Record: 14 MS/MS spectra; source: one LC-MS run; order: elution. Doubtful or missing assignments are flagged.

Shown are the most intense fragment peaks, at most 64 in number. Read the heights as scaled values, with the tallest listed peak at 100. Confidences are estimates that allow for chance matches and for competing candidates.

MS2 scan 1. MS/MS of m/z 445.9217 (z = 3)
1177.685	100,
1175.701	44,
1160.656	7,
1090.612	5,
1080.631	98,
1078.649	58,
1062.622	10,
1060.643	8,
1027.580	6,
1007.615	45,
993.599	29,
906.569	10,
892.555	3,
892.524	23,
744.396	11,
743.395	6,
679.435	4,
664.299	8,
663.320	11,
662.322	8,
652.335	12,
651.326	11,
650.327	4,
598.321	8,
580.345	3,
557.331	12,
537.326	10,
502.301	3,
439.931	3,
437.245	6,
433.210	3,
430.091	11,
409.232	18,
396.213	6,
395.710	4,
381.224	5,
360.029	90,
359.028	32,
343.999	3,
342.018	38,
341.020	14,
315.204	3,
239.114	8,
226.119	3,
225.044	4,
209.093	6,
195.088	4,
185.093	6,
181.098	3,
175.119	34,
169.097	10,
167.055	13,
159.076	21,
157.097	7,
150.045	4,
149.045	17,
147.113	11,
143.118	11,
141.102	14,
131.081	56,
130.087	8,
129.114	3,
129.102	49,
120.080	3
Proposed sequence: SAPSTGGVK[Methyl]KPHR
Chance of being right: 85%
Lower-ranked matches: none
Marked peaks: 1177.685 [y11] | 1080.631 [y10] | 131.081 [a2] | 175.119 [y1] | 993.599 [y9] | 159.076 [b2] | 409.232 [y3] | 1062.622 [y10-H2O] | 537.326 [y4] | 1160.656 [y11-NH3] | 679.435 [y5] | 580.345 [y11-H2O++] | 129.114 [immonium R] | 892.555 [y8]

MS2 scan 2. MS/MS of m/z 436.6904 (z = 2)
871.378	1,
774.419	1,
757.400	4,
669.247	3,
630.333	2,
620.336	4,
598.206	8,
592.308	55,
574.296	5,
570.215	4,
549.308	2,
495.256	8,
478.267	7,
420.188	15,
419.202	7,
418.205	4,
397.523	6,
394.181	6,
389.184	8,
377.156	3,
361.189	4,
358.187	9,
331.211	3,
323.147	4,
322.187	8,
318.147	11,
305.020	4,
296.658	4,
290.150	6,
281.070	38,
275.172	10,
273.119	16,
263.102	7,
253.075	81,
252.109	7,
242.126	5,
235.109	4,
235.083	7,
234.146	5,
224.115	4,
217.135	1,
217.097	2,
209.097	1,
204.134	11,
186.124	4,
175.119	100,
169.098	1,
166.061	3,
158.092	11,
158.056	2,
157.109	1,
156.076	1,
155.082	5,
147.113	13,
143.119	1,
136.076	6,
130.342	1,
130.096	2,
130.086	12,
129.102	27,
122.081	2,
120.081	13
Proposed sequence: C[Pyro-carbamidomethyl]HPGYAGK
Chance of being right: 75%
Lower-ranked matches: none
Marked peaks: 253.075 [a2] | 592.308 [y6] | 281.070 [b2] | 129.102 [y1-H2O] | 147.113 [y1] | 130.086 [y1-NH3] | 318.147 [PGY internal] | 204.134 [y2] | 275.172 [y3] | 598.206 [b5] | 389.184 [PGYA internal] | 495.256 [y5] | 136.076 [immonium Y] | 155.082 [PG internal] | 186.124 [y2-H2O] | 570.215 [a5] | 235.109 [YA internal] | 296.658 [y6++] | 669.247 [b6]

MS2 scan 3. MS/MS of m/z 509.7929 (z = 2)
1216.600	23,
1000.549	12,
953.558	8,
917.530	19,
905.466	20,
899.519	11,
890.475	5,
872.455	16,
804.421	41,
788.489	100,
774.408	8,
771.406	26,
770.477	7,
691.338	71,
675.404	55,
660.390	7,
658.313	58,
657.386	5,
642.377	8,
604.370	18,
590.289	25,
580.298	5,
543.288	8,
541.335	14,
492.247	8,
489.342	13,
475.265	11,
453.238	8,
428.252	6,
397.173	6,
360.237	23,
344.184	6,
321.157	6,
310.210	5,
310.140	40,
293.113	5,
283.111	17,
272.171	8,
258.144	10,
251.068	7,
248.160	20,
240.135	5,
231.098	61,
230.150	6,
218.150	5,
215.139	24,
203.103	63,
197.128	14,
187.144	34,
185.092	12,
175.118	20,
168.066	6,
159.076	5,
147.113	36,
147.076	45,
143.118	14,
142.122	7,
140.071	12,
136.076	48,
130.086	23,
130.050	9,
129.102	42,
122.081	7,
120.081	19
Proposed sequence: TELADK[Methyl]VTK
Chance of being right: 85%
Lower-ranked matches: none
Marked peaks: 788.489 [y7] | 203.103 [a2] | 231.098 [b2] | 675.404 [y6] | 129.102 [y1-H2O] | 147.113 [y1] | 130.086 [y1-NH3] | 248.160 [y2] | 917.530 [y8] | 604.370 [y5] | 489.342 [y4] | 899.519 [y8-H2O] | 770.477 [y7-H2O] | 344.184 [b3] | 230.150 [y2-H2O] | 428.252 [ADK[Methyl]V internal] | 657.386 [y6-H2O]

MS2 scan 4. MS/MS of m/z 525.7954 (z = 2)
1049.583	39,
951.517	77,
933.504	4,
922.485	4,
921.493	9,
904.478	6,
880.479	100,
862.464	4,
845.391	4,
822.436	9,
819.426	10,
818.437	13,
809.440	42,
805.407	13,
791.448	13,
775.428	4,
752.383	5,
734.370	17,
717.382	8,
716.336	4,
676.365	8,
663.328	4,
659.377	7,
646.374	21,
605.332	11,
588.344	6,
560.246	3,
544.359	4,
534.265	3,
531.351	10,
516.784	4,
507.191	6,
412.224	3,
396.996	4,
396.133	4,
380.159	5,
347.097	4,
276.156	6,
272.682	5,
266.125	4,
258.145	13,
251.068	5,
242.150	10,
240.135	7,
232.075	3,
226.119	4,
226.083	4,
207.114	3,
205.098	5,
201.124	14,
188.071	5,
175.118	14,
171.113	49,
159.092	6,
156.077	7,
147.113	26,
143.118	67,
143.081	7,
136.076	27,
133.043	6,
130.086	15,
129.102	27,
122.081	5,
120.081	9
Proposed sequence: VAAYDK[Methyl]LEK
Chance of being right: 85%
Lower-ranked matches: none
Marked peaks: 880.479 [y7] | 951.517 [y8] | 143.118 [a2] | 171.113 [b2] | 809.440 [y6] | 129.102 [y1-H2O] | 136.076 [immonium Y] | 147.113 [y1] | 646.374 [y5] | 130.086 [y1-NH3] | 258.145 [y2-H2O] | 531.351 [y4] | 242.150 [b3] | 143.081 [AA internal] | 276.156 [y2] | 904.478 [b8] | 862.464 [y7-H2O] | 933.504 [y8-H2O] | 775.428 [b7] | 516.784 [parent-H2O++]

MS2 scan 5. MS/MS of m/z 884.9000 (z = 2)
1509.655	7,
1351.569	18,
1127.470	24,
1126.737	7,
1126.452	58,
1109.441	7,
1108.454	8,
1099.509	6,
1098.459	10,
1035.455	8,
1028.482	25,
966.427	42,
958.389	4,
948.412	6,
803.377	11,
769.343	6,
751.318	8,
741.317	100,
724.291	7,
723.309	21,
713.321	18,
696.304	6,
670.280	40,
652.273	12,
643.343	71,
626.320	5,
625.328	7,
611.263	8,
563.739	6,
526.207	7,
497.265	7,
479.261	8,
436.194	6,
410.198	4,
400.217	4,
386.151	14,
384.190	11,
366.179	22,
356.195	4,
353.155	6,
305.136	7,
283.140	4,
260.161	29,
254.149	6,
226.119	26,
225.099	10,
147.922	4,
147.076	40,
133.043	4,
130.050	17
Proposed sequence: HSQTTDAPQC[Carbamidomethyl]PQGTLQ
Chance of being right: 99%
Lower-ranked matches: none
Marked peaks: 741.317 [b7] | 643.343 [y6] | 1126.452 [b10] | 966.427 [b9] | 147.076 [y1] | 670.280 [b6] | 260.161 [y2] | 226.119 [PQ internal] | 1028.482 [y9] | 723.309 [b7-H2O] | 1351.569 [b12] | 713.321 [a7] | 130.050 [y1-NH3] | 386.151 [PQC[Carbamidomethyl] internal] | 652.273 [b6-H2O] | 384.190 [PQGT internal] | 803.377 [y7] | 1098.459 [a10] | 225.099 [b2] | 611.263 [PQC[Carbamidomethyl]PQ internal] | 1108.454 [b10-H2O] | 1109.441 [b10-NH3] | 1509.655 [b14] | 724.291 [b7-NH3] | 625.328 [y6-H2O] | 948.412 [b9-H2O] | 1099.509 [y10] | 353.155 [b3] | 436.194 [b4-H2O] | 563.739 [b10++] | 626.320 [y6-NH3] | 133.043 [immonium C(cam)] | 400.217 [y4-H2O] | 283.140 [PQG internal]

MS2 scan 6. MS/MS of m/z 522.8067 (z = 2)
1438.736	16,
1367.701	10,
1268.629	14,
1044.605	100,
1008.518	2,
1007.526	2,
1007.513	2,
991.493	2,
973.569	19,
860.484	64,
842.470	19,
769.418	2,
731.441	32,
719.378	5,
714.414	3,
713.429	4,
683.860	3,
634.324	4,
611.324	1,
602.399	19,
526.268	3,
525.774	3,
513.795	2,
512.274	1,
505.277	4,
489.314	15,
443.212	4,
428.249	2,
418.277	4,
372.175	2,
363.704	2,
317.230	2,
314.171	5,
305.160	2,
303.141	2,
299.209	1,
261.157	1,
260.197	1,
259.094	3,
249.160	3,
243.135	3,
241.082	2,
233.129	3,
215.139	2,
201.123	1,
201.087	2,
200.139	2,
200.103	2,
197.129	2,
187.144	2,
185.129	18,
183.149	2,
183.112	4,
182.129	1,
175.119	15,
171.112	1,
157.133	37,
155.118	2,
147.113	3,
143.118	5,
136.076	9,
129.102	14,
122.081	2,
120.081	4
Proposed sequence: ALEELATK[Methyl]R
Chance of being right: 90%
Lower-ranked matches: none
Marked peaks: 1044.605 [parent] | 860.484 [y7] | 157.133 [a2] | 731.441 [y6] | 602.399 [y5] | 973.569 [y8] | 842.470 [y7-H2O] | 185.129 [b2] | 175.119 [y1] | 489.314 [y4] | 314.171 [b3] | 713.429 [y6-H2O] | 443.212 [b4] | 418.277 [y3] | 259.094 [EE internal] | 714.414 [y6-NH3] | 243.135 [LE internal] | 215.139 [LE-CO internal] | 372.175 [LEE internal] | 241.082 [EE-H2O internal] | 317.230 [y2]

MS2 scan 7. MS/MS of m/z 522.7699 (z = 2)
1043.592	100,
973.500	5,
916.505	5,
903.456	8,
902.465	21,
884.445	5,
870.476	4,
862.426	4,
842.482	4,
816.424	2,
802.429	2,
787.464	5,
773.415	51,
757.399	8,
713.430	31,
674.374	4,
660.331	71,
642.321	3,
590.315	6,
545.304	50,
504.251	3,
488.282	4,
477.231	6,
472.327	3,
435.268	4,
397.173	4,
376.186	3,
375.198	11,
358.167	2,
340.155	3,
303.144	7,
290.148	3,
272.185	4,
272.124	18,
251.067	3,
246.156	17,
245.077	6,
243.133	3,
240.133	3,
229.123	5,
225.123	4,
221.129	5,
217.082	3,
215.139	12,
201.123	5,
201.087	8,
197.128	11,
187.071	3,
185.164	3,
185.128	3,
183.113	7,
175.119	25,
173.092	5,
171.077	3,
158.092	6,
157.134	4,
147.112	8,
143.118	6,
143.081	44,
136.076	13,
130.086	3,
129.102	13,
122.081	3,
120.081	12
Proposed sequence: AAQ[Deamidated]LDGLEAR
Chance of being right: 99%
Lower-ranked matches: none
Marked peaks: 660.331 [y6] | 773.415 [y7] | 545.304 [y5] | 143.081 [b2] | 175.119 [y1] | 902.465 [y8] | 272.124 [b3] | 246.156 [y2] | 215.139 [Q[Deamidated]L-CO internal] | 375.198 [y3] | 201.087 [AQ[Deamidated] internal] | 158.092 [y1-NH3] | 884.445 [y8-H2O] | 973.500 [y9] | 173.092 [AQ[Deamidated]-CO internal] | 488.282 [y4] | 243.133 [Q[Deamidated]L internal] | 642.321 [y6-H2O]

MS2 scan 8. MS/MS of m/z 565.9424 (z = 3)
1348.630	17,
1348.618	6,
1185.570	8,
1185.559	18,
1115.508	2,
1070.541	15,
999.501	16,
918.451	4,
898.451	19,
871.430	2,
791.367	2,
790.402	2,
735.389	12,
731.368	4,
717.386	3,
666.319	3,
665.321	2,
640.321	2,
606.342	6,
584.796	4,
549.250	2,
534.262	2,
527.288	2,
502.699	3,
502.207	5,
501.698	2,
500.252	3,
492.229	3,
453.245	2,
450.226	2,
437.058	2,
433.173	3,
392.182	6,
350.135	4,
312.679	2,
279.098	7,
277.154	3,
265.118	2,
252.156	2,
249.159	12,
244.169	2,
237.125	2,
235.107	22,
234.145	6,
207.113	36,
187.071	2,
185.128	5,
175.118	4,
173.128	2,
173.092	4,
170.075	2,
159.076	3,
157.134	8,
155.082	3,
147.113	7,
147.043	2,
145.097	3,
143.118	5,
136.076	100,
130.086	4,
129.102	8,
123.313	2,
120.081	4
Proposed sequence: YALYDATYETK[Methyl]ESK
Chance of being right: 70%
Lower-ranked matches: YALYDATYETKE[Methyl]SK (20%)
Marked peaks, assuming the first: 136.076 [immonium Y] | 207.113 [a2] | 235.107 [b2] | 898.451 [y7] | 1185.559 [y10] | 1348.630 [y11] | 999.501 [y8] | 1070.541 [y9] | 735.389 [y6] | 249.159 [LY-CO internal] | 129.102 [y1-H2O] | 157.134 [AL-CO internal] | 147.113 [y1] | 279.098 [YD internal] | 606.342 [y5] | 392.182 [LYD internal] | 234.145 [y2] | 185.128 [AL internal] | 731.368 [y12++] | 130.086 [y1-NH3] | 173.092 [y3-H2O++] | 350.135 [YDA internal] | 500.252 [y8++] | 159.076 [DA-CO internal] | 277.154 [LY internal] | 717.386 [y6-H2O] | 237.125 [TY-CO internal] | 265.118 [TY internal] | 187.071 [DA internal]

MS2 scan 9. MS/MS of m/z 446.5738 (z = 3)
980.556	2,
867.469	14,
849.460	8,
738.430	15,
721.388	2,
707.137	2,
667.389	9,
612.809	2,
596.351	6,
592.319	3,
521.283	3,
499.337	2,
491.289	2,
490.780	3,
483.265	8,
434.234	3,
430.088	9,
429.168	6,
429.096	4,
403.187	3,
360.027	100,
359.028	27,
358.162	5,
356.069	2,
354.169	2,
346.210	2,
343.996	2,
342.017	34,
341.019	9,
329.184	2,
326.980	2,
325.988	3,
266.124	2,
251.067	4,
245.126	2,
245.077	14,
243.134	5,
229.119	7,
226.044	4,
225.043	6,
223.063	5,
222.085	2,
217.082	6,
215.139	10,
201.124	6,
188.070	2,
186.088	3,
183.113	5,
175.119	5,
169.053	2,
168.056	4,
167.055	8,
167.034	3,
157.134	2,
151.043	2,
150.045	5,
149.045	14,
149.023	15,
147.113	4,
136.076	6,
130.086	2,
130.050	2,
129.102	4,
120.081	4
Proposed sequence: LDELE[Methyl]GALHQAK
Chance of being right: 25%
Lower-ranked matches: none
Marked peaks: 867.469 [y8] | 667.389 [y6] | 483.265 [y4] | 849.460 [y8-H2O] | 229.119 [b2] | 201.124 [a2] | 596.351 [y5] | 358.162 [b3] | 129.102 [y1-H2O] | 147.113 [y1] | 490.780 [y9++] | 434.234 [y8++] | 346.210 [y3] | 612.809 [y11++] | 130.086 [y1-NH3] | 329.184 [y3-NH3] | 980.556 [y9]

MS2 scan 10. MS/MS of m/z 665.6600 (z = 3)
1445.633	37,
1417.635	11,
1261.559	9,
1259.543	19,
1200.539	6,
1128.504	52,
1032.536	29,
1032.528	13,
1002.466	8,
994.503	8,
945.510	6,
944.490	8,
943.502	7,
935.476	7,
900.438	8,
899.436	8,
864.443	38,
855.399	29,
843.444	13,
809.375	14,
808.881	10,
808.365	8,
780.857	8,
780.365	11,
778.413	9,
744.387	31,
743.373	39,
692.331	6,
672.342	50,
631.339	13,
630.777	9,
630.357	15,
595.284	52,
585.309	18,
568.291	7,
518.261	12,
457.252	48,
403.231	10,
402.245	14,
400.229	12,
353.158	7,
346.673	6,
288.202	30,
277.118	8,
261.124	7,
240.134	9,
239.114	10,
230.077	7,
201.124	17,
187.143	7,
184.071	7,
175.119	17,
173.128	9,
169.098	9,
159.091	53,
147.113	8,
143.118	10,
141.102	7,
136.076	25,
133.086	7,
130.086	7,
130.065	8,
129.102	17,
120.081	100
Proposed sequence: THNLEPYFESFIN[Deamidated]NLR
Chance of being right: 55%
Lower-ranked matches: THNLEPYFESFINN[Deamidated]LR (35%)
Marked peaks, assuming the first: 120.081 [immonium F] | 595.284 [b5] | 288.202 [y2] | 855.399 [b7] | 136.076 [immonium Y] | 175.119 [y1] | 630.357 [y5] | 402.245 [y3] | 239.114 [b2] | 1002.466 [b8] | 353.158 [b3] | 692.331 [b6] | 1200.539 [b10-H2O] | 346.673 [b6++]

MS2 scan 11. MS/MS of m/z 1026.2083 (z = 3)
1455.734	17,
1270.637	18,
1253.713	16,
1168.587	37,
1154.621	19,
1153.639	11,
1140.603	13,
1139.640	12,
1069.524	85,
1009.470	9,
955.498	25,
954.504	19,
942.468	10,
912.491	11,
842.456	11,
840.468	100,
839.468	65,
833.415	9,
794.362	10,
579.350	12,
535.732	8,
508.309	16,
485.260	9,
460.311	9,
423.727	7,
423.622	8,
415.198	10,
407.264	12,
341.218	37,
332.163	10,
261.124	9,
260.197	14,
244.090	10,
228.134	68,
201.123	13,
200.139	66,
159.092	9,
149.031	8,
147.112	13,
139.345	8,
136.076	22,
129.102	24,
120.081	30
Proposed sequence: no reliable match

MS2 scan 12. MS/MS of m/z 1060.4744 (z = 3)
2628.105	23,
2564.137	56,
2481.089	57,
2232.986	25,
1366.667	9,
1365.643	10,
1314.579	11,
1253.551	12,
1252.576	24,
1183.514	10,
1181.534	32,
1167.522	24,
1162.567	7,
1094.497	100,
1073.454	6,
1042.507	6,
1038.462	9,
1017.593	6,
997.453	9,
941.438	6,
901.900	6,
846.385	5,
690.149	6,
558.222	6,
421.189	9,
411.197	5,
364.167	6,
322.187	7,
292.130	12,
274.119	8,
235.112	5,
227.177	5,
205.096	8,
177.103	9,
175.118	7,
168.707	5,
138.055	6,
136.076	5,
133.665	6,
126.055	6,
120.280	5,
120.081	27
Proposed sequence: GFSFIM[Oxidation]FTSAGSEGTGQALASPGSC[Carbamidomethyl]LEEFR plus a sodium ion in place of a proton (+21.982 Da), site not determined
Chance of being right: 40%
Lower-ranked matches: none
Marked peaks: 1094.497 [y9] | 2481.089 [y24] | 2564.137 [y25-CH4SO] | 1181.534 [y10] | 120.081 [immonium F] | 2232.986 [y22] | 1252.576 [y11] | 1167.522 [y23++] | 2628.105 [y25] | 292.130 [b3] | 1314.579 [y25++] | 1365.643 [y12] | 997.453 [y8] | 177.103 [a2] | 421.189 [b4-H2O] | 205.096 [b2] | 274.119 [b3-H2O] | 322.187 [y2] | 175.118 [y1] | 846.385 [b7]

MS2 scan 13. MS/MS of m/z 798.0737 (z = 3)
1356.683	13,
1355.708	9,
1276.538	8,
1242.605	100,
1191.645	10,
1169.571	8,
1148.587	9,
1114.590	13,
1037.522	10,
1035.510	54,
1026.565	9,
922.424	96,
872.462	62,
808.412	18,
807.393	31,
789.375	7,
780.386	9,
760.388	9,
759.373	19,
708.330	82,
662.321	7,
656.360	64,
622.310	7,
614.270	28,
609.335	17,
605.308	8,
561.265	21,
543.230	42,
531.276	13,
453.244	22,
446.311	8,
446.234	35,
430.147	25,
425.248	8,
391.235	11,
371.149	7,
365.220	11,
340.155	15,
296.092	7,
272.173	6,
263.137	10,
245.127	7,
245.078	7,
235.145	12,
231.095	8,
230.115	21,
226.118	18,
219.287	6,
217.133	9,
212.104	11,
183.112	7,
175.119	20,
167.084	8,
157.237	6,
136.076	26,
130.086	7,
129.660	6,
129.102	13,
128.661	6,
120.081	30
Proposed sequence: no confident match

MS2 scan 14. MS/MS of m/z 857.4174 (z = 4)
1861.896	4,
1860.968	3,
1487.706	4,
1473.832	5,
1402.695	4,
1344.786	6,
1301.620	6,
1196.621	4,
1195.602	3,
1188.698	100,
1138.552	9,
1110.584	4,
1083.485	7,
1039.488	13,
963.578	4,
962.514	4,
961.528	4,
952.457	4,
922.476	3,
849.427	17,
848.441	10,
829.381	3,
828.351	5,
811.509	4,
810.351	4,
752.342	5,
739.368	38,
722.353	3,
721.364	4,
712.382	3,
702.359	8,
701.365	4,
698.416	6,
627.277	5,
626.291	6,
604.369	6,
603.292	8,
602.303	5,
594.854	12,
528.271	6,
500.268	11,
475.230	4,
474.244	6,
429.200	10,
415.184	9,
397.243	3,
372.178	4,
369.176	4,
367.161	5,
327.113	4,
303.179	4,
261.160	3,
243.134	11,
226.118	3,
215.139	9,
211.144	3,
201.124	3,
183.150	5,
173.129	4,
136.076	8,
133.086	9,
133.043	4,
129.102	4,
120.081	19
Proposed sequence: HSQTTAIPSC[Carbamidomethyl]PEGTVPLYSGFSFLFVQ[Deamidated]GNQR
Chance of being right: 45%
Lower-ranked matches: HSQTTAIPSC[Carbamidomethyl]PEGTVPLYSGFSFLFVQGN[Deamidated]QR (40%)
Marked peaks, assuming the first: 739.368 [b7] | 120.081 [immonium F] | 849.427 [y7] | 702.359 [y6] | 136.076 [immonium Y] | 603.292 [y5] | 1083.485 [b10] | 626.291 [b6] | 474.244 [y4] | 303.179 [y2] | 1196.621 [y10] | 133.043 [immonium C(cam)] | 962.514 [y8] | 1487.706 [y13] | 721.364 [b7-H2O] | 722.353 [b7-NH3]

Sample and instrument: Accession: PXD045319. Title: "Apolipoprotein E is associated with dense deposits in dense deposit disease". The sample derives from Homo sapiens. Conditions of this sample: material: laser-microdissected glomeruli (FFPE kidney biopsy). The digestion used trypsin.